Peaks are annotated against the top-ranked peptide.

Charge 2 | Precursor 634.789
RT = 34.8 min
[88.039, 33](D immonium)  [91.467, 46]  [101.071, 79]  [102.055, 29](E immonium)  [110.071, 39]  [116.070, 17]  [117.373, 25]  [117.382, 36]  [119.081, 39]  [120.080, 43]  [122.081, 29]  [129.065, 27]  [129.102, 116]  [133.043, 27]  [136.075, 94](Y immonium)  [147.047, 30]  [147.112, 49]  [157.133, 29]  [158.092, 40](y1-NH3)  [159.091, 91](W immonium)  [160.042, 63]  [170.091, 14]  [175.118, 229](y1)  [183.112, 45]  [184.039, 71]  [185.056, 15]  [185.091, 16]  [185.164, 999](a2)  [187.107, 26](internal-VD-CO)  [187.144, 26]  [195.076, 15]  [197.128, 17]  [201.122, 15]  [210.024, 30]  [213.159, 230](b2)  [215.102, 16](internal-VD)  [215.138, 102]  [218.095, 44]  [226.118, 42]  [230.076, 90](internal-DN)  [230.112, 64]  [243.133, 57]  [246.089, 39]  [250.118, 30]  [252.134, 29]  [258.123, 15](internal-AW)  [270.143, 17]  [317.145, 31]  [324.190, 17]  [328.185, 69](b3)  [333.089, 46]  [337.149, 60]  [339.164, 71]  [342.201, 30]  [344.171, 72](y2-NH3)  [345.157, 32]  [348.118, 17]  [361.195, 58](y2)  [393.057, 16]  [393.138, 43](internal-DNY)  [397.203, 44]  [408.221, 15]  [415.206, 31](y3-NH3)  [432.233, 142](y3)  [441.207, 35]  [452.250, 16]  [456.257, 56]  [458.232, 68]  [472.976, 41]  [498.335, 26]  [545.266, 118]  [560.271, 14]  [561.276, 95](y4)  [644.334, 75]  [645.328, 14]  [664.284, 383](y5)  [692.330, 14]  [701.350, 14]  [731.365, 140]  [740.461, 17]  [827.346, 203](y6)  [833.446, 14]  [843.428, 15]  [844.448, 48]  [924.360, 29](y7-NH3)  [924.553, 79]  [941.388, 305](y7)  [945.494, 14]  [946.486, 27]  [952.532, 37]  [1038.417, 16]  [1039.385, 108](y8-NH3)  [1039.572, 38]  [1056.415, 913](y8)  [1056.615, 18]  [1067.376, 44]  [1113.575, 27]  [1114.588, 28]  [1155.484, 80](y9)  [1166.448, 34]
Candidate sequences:
1) LVDNYCEAWR	99%
Molecular formula: C56H81N15O17S
Calculated monoisotopic mass: 1267.5656 Da
Share of listed intensity explained: 61%
Bonds covered: 9 of 9
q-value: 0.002
Neutral mass: 1267.563 Da
Residues the ladder does not order: none

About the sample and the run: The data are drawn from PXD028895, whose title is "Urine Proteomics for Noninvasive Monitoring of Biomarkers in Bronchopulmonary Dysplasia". Sample species: Homo sapiens. Digestion of the proteins employed trypsin. The instrument was Q Exactive, and the fragmentation method was HCD.